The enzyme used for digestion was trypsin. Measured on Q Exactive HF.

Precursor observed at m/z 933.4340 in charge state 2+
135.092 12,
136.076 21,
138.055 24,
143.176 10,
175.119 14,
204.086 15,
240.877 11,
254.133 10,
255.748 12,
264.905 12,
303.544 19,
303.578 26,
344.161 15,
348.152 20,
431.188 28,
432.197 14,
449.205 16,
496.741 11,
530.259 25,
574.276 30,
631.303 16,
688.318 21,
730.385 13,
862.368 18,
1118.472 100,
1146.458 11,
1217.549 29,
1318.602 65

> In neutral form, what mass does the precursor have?
It is 1864.853 Da, since (m/z − 1.00728) × 2 gives that value.

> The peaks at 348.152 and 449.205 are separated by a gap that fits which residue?
That is a gap of 101.053, so it matches threonine (T) (residue mass 101.048).

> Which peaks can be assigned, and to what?
y10 1118.472, y12 1318.602, y5 574.276, y11 1217.549, b4-H2O 431.188, b5-H2O 530.259, y6 688.318, immonium Y 136.076, b3 348.152, y7 862.368, b4 449.205, b6-H2O 631.303, y1 175.119, b7-H2O 730.385

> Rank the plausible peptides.
SPYTVTVGQAC(pam)NPGAC(pam)R
Probability: 0.99